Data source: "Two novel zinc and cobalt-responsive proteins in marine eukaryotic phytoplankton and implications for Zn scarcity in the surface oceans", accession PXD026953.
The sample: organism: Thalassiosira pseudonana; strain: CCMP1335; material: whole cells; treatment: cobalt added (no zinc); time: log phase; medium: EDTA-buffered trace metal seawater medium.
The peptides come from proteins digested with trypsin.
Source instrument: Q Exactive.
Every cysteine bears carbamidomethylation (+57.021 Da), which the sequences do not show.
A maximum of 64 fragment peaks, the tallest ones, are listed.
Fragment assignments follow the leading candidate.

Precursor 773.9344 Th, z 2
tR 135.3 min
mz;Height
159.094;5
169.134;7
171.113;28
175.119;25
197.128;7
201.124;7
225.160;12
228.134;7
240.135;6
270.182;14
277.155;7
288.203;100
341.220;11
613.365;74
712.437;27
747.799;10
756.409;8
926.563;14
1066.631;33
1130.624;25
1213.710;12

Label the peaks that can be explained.
- 175.119: y1 +R
- 288.203: y2 +I
- 613.365: y5 +PLD
- 712.437: y6 +V
- 926.563: y8 +TL
- 1130.624: y10 +GM[+15.9949]
- 171.113: b2 +VA
- 270.182: b3 +V
- 1066.631: y10-CH4SO
- 169.134: int VP-CO
- 197.128: int VP

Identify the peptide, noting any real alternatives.
1. VAVFGM[+15.9949]TLVPLDIR	confident, 99%